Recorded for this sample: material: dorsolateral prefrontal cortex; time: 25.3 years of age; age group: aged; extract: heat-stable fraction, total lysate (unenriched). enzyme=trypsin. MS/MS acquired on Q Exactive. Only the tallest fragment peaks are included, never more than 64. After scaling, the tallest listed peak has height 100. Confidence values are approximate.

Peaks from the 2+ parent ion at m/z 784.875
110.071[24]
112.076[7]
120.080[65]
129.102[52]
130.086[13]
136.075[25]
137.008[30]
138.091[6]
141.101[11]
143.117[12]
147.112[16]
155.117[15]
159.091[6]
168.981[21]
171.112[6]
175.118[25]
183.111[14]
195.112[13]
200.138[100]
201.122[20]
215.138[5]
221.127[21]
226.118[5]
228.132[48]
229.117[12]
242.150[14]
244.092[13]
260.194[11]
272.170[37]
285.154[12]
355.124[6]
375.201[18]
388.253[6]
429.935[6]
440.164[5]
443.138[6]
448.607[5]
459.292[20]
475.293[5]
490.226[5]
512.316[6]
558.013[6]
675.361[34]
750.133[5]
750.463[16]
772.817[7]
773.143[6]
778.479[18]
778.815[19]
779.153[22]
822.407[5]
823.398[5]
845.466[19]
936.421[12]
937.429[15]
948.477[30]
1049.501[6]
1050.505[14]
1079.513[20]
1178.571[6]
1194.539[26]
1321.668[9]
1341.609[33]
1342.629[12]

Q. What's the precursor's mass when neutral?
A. By the relation M = (m/z − 1.00728) × 2, M is 1567.735 Da.

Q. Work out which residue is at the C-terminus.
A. The residue is lysine (K).

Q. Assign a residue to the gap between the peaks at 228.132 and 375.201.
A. The observed gap, 147.069, agrees with the residue mass of phenylalanine (F), 147.068.

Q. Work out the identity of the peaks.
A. 200.14 = a2; 120.08 = immonium F; 129.10 = y1-H2O; 228.13 = b2; 675.36 = y6; 1341.61 = y12; 948.48 = y9; 1194.54 = y11; 459.29 = y4; 1079.51 = y10; 201.12 = int. IS; 845.47 = y8; 375.20 = b3; 147.11 = y1; 183.11 = int. IS-H2O; 242.15 = int. QL; 130.09 = y1-NH3; 143.12 = int. GI-CO; 260.19 = y2; 171.11 = int. GI; 388.25 = y3; 490.23 = b4

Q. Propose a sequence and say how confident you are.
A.
1. NLFDMCGISEAQLK, probability 99%

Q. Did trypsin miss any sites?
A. No site was missed.

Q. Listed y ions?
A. y1, y2, y3, y4, y6, y8, y9, y10, y11 and y12.

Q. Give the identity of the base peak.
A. Ion a2 is the peak at m/z 200.138: the first 2 residues (NL), charge 1+, minus CO.